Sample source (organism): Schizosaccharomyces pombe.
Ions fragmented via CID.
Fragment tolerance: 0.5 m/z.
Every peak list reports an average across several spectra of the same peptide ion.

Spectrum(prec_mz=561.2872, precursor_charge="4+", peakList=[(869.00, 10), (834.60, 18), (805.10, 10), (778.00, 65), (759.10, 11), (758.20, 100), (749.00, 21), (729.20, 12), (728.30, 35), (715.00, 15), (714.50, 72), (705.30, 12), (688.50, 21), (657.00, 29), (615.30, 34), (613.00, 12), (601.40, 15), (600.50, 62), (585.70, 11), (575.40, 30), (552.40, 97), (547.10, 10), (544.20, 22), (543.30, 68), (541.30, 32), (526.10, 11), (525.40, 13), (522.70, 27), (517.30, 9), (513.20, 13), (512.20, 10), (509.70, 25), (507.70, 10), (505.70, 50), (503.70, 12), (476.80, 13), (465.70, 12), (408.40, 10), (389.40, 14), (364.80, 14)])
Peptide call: KIEDELSDIC(cam)HDVLSVLEK [high]
Mods: carbamidomethylation on C10; Monoisotopic mass: 2241.1199 Da; Bonds covered: 8 of 18; Residues the ladder does not order: K1-E5, C10-V13, S15-V16, L17-K19
Peak assignments: 364.80 b6++ | 389.40 y3 | 408.40 b7++ | 505.70 y13+++ | 543.30 y14+++ | 575.40 y5 | 600.50 y10++ | 615.30 b5 | 657.00 y11++ | 688.50 y6 | 714.50 y12++ | 728.30 b12++ or b6 | 758.20 y13++ | 778.00 b13++ | 834.60 b14++ | 869.00 b15-H2O++